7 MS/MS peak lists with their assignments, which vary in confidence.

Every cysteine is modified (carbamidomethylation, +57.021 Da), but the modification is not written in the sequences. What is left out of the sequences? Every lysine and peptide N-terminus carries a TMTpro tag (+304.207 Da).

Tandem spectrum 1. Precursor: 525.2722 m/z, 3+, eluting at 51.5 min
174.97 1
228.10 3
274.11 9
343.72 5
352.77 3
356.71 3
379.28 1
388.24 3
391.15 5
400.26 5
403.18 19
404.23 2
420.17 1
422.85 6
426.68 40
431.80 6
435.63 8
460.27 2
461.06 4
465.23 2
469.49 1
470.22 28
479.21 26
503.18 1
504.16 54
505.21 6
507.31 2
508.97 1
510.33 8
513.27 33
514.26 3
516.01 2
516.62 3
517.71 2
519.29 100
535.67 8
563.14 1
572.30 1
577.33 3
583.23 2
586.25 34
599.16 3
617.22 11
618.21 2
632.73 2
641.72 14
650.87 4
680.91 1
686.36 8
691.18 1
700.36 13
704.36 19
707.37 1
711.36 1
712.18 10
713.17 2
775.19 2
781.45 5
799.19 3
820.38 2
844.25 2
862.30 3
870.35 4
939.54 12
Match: DYESASLTEVR
Posterior probability: 99%
Formula: C61[13C]7H109N15[15N]2O25
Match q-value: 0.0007
Protein's organism: Homo sapiens
Interpreted peaks:
174.97 1 n/a
228.10 3 n/a
274.11 9 y2
343.72 5 y6-H2O++
352.77 3 y6++
356.71 3 n/a
379.28 1 n/a
388.24 3 y7++
391.15 5 n/a
400.26 5 n/a
403.18 19 y3
404.23 2 y3 iso1
420.17 1 n/a
422.85 6 n/a
426.68 40 b5-H2O++
431.80 6 y8++
435.63 8 b5++
460.27 2 n/a
461.06 4 n/a
465.23 2 n/a
469.49 1 n/a
470.22 28 b6-H2O++
479.21 26 b6++
503.18 1 n/a
504.16 54 y4
505.21 6 y4 iso1
507.31 2 n/a
508.97 1 n/a
510.33 8 n/a
513.27 33 n/a
514.26 3 n/a
516.01 2 n/a
516.62 3 n/a
517.71 2 n/a
519.29 100 p-H2O+++
535.67 8 b7++
563.14 1 n/a
572.30 1 n/a
577.33 3 b8-H2O++
583.23 2 b2
586.25 34 b8++
599.16 3 n/a
617.22 11 y5
618.21 2 y5 iso1
632.73 2 n/a
641.72 14 b9-H2O++
650.87 4 b9++
680.91 1 n/a
686.36 8 n/a
691.18 1 n/a
700.36 13 b10++
704.36 19 y6
707.37 1 n/a
711.36 1 n/a
712.18 10 b3
713.17 2 b3 iso1
775.19 2 n/a
781.45 5 n/a
799.19 3 b4
820.38 2 n/a
844.25 2 n/a
862.30 3 y8
870.35 4 b5
939.54 12 n/a

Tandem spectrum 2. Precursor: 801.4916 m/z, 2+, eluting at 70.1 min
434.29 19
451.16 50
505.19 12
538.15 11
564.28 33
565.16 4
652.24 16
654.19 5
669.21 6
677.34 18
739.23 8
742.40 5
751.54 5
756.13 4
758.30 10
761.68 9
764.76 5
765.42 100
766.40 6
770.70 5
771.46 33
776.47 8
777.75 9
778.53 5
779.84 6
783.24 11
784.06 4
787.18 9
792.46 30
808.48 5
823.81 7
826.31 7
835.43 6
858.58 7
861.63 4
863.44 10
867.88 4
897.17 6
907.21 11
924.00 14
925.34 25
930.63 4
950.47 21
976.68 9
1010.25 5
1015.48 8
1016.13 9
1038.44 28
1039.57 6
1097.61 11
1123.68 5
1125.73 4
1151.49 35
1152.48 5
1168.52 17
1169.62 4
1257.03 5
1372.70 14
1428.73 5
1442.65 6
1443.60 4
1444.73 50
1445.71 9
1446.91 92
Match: EAFSSVIIK
Posterior probability: 99%
Formula: C62[13C]14H126N12[15N]4O20
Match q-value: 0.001
Protein's organism: Homo sapiens
Interpreted peaks:
434.29 19 b1 or y1-NH3
451.16 50 y1
505.19 12 b2
538.15 11 n/a
564.28 33 y2
565.16 4 y2 iso1
652.24 16 b3
654.19 5 n/a
669.21 6 n/a
677.34 18 y3
739.23 8 b4
742.40 5 n/a
751.54 5 n/a
756.13 4 n/a
758.30 10 n/a
761.68 9 n/a
764.76 5 n/a
765.42 100 n/a
766.40 6 n/a
770.70 5 n/a
771.46 33 n/a
776.47 8 y4
777.75 9 n/a
778.53 5 n/a
779.84 6 n/a
783.24 11 n/a
784.06 4 n/a
787.18 9 n/a
792.46 30 p-H2O++
808.48 5 n/a
823.81 7 n/a
826.31 7 b5
835.43 6 n/a
858.58 7 n/a
861.63 4 n/a
863.44 10 y5
867.88 4 n/a
897.17 6 n/a
907.21 11 n/a
924.00 14 n/a
925.34 25 b6
930.63 4 n/a
950.47 21 y6
976.68 9 n/a
1010.25 5 n/a
1015.48 8 n/a
1016.13 9 n/a
1038.44 28 b7
1039.57 6 b7 iso1
1097.61 11 y7
1123.68 5 n/a
1125.73 4 n/a
1151.49 35 b8
1152.48 5 b8 iso1
1168.52 17 y8
1169.62 4 y8 iso1
1257.03 5 n/a
1372.70 14 n/a
1428.73 5 n/a
1442.65 6 n/a
1443.60 4 n/a
1444.73 50 n/a
1445.71 9 n/a
1446.91 92 n/a

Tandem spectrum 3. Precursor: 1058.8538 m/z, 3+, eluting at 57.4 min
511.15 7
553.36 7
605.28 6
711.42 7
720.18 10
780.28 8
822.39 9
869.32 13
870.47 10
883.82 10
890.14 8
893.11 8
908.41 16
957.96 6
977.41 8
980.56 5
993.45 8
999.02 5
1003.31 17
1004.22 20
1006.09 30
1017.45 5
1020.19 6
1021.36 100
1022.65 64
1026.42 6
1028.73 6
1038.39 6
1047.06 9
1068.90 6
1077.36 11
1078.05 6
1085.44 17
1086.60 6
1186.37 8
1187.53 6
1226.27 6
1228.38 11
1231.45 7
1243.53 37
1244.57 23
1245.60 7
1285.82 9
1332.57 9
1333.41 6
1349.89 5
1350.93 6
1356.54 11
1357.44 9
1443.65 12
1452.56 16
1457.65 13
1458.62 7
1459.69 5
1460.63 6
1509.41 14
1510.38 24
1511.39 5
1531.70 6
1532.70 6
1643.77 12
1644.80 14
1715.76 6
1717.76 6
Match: ANDDSTIPLTGAAGETLGTSEGTSAGSHPR
Posterior probability: 99%
Formula: C124[13C]7H213N37[15N]2O52
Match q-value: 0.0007
Protein's organism: Homo sapiens
Interpreted peaks:
511.15 7 n/a
553.36 7 y5
605.28 6 b3
711.42 7 y7
720.18 10 b4
780.28 8 n/a
822.39 9 y17++
869.32 13 y9
870.47 10 n/a
883.82 10 n/a
890.14 8 n/a
893.11 8 n/a
908.41 16 b6
957.96 6 n/a
977.41 8 n/a
980.56 5 n/a
993.45 8 a7
999.02 5 n/a
1003.31 17 b7-H2O
1004.22 20 n/a
1006.09 30 n/a
1017.45 5 n/a
1020.19 6 n/a
1021.36 100 b7
1022.65 64 n/a
1026.42 6 n/a
1028.73 6 n/a
1038.39 6 n/a
1047.06 9 n/a
1068.90 6 n/a
1077.36 11 y23++
1078.05 6 n/a
1085.44 17 y11
1086.60 6 y11 iso1
1186.37 8 y12
1187.53 6 y12 iso1
1226.27 6 n/a
1228.38 11 y26++
1231.45 7 b9
1243.53 37 y13
1244.57 23 y13 iso1
1245.60 7 n/a
1285.82 9 y27++
1332.57 9 b10
1333.41 6 b10 iso1
1349.89 5 n/a
1350.93 6 n/a
1356.54 11 y14
1357.44 9 y14 iso1
1443.65 12 n/a
1452.56 16 b28++
1457.65 13 y15
1458.62 7 y15 iso1
1459.69 5 n/a
1460.63 6 b12
1509.41 14 n/a
1510.38 24 n/a
1511.39 5 n/a
1531.70 6 b13
1532.70 6 b13 iso1
1643.77 12 y17
1644.80 14 y17 iso1
1715.76 6 n/a
1717.76 6 b15

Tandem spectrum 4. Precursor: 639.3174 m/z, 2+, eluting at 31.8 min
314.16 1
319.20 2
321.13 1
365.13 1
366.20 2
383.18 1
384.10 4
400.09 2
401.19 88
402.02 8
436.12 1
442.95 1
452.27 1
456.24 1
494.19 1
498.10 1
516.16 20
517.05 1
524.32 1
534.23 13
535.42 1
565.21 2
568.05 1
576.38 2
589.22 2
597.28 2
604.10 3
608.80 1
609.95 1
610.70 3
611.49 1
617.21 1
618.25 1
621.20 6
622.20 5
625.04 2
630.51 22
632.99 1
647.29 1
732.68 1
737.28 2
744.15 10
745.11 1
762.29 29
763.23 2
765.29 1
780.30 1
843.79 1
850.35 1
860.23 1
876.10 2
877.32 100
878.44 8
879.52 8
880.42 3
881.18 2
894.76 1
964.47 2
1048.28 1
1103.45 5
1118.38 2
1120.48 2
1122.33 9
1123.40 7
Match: NDLDDPER
Posterior probability: 80%
Other contenders: none of these [20%]
Interpreted peaks:
314.16 1 n/a
319.20 2 n/a
321.13 1 n/a
365.13 1 n/a
366.20 2 n/a
383.18 1 n/a
384.10 4 y3-NH3
400.09 2 n/a
401.19 88 y3
402.02 8 y3 iso1
436.12 1 n/a
442.95 1 n/a
452.27 1 n/a
456.24 1 n/a
494.19 1 n/a
498.10 1 n/a
516.16 20 y4 or b2-H2O
517.05 1 n/a
524.32 1 n/a
534.23 13 b2
535.42 1 b2 iso1
565.21 2 n/a
568.05 1 n/a
576.38 2 n/a
589.22 2 n/a
597.28 2 n/a
604.10 3 n/a
608.80 1 n/a
609.95 1 n/a
610.70 3 n/a
611.49 1 n/a
617.21 1 n/a
618.25 1 n/a
621.20 6 n/a
622.20 5 n/a
625.04 2 n/a
630.51 22 p-H2O++
632.99 1 n/a
647.29 1 n/a
732.68 1 n/a
737.28 2 n/a
744.15 10 y6
745.11 1 y6 iso1
762.29 29 b4
763.23 2 b4 iso1
765.29 1 n/a
780.30 1 n/a
843.79 1 n/a
850.35 1 n/a
860.23 1 n/a
876.10 2 n/a
877.32 100 b5
878.44 8 b5 iso1
879.52 8 n/a
880.42 3 n/a
881.18 2 n/a
894.76 1 n/a
964.47 2 n/a
1048.28 1 n/a
1103.45 5 b7
1118.38 2 n/a
1120.48 2 n/a
1122.33 9 n/a
1123.40 7 n/a

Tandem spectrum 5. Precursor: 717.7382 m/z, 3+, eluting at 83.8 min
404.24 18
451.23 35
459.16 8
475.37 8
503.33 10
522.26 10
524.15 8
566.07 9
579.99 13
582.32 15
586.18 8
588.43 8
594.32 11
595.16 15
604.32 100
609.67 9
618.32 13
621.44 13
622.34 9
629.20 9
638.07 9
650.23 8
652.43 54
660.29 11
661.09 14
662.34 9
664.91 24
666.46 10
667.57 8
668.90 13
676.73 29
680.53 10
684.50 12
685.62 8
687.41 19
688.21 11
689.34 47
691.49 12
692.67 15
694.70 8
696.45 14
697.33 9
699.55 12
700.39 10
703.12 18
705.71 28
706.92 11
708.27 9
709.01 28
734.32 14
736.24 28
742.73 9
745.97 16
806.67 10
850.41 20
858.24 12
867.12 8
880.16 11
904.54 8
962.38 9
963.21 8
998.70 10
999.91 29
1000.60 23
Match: none found

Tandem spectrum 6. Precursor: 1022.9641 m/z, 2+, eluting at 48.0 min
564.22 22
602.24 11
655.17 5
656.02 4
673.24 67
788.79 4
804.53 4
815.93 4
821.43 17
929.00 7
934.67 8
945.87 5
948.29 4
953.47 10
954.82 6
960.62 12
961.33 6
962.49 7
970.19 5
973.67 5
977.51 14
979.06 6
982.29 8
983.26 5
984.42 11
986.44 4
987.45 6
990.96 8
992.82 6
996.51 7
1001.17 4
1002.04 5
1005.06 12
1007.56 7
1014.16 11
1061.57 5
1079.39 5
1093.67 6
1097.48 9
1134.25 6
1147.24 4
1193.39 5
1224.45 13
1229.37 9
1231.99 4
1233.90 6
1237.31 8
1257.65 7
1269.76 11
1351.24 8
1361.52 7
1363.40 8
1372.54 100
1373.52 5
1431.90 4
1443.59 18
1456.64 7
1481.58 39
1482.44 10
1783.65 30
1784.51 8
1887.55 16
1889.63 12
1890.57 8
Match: SGDAGEYLCDAPQDSR
Posterior probability: 98%
Formula: C77[13C]7H130N22[15N]2O33S
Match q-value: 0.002
Protein's organism: Homo sapiens
Interpreted peaks:
564.22 22 b3
602.24 11 y5
655.17 5 y6-H2O
656.02 4 n/a
673.24 67 y6
788.79 4 n/a
804.53 4 n/a
815.93 4 n/a
821.43 17 b6
929.00 7 n/a
934.67 8 n/a
945.87 5 n/a
948.29 4 y8
953.47 10 n/a
954.82 6 n/a
960.62 12 n/a
961.33 6 n/a
962.49 7 n/a
970.19 5 n/a
973.67 5 n/a
977.51 14 n/a
979.06 6 n/a
982.29 8 n/a
983.26 5 n/a
984.42 11 b7
986.44 4 n/a
987.45 6 n/a
990.96 8 n/a
992.82 6 n/a
996.51 7 n/a
1001.17 4 n/a
1002.04 5 n/a
1005.06 12 n/a
1007.56 7 n/a
1014.16 11 p-H2O++
1061.57 5 n/a
1079.39 5 b8-H2O
1093.67 6 n/a
1097.48 9 b8
1134.25 6 n/a
1147.24 4 n/a
1193.39 5 n/a
1224.45 13 y10
1229.37 9 n/a
1231.99 4 n/a
1233.90 6 n/a
1237.31 8 n/a
1257.65 7 b9
1269.76 11 n/a
1351.24 8 n/a
1361.52 7 n/a
1363.40 8 n/a
1372.54 100 b10
1373.52 5 b10 iso1
1431.90 4 n/a
1443.59 18 b11
1456.64 7 n/a
1481.58 39 y13
1482.44 10 y13 iso1
1783.65 30 b14
1784.51 8 b14 iso1
1887.55 16 n/a
1889.63 12 n/a
1890.57 8 n/a

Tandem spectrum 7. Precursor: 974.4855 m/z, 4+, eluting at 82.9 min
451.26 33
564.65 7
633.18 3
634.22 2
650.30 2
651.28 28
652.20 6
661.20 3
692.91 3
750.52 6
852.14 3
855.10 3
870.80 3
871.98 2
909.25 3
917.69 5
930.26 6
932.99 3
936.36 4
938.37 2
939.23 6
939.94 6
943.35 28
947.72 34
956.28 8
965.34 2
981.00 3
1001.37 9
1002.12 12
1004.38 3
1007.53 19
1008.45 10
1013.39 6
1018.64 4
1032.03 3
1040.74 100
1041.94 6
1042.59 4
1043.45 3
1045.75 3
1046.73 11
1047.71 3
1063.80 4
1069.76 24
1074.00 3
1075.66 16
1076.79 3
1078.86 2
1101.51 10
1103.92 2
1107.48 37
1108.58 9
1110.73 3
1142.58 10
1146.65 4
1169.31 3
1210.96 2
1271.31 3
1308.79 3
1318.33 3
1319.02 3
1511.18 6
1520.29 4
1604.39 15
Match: unidentified

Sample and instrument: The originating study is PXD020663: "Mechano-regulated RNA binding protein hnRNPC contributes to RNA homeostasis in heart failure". Organism: Homo sapiens. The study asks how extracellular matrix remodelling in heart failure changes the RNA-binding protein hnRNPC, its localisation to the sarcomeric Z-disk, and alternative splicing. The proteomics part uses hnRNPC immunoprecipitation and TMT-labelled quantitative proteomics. FASP tryptic digestion, TMTpro 16-plex or TMT 10-plex labelling, basic reversed-phase prefractionation into 10 concatenated fractions, nanoLC on C18 Orbitrap Fusion Lumos, data-dependent SPS-MS3 reporter quantitation. The sample was digested using trypsin. Precursors were fragmented using CID; instrument: Orbitrap Fusion Lumos. Low-resolution MS/MS; allow 0.5 m/z on fragment masses.